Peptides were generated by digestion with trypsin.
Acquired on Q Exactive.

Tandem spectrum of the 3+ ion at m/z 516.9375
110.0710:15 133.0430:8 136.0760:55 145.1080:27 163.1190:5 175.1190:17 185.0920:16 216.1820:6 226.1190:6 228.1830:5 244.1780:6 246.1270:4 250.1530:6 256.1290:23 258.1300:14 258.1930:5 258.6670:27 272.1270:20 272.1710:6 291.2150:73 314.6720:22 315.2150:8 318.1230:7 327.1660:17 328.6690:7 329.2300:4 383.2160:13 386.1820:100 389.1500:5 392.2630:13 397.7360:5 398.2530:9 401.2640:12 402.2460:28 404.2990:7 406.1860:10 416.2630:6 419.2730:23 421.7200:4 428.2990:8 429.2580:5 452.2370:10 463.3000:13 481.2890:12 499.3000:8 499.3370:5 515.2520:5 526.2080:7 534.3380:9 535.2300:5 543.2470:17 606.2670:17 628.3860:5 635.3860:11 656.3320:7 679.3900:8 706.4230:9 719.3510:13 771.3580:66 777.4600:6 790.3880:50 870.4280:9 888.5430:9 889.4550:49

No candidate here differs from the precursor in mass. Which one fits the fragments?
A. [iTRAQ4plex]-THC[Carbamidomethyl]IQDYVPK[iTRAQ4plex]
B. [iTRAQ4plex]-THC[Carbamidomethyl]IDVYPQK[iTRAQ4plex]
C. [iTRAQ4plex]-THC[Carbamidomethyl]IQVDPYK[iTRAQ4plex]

B = [iTRAQ4plex]-THC[Carbamidomethyl]IDVYPQK[iTRAQ4plex]. The b and y ion matches total 6 for A, 12 for B and 6 for C.

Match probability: 90%
Annotated peaks:
- H immonium, 110.0710
- C(cam) immonium, 133.0430
- Y immonium, 136.0760
- intact tag, 145.1080
- int(PQ), 226.1190
- y3-NH3(2+), 250.1530
- y3(2+), 258.6670
- b3(2+), 272.1270
- y1, 291.2150
- b4(2+), 328.6690
- b2, 383.2160
- b5(2+), 386.1820
- int(C[Carbamidomethyl]ID), 389.1500
- y2-H2O, 401.2640
- y2-NH3, 402.2460
- y2, 419.2730
- y3-NH3, 499.3000
- a3, 515.2520
- int(HC[Carbamidomethyl]ID), 526.2080
- b3, 543.2470
- b4, 656.3320
- y4, 679.3900
- b5, 771.3580
- b6, 870.4280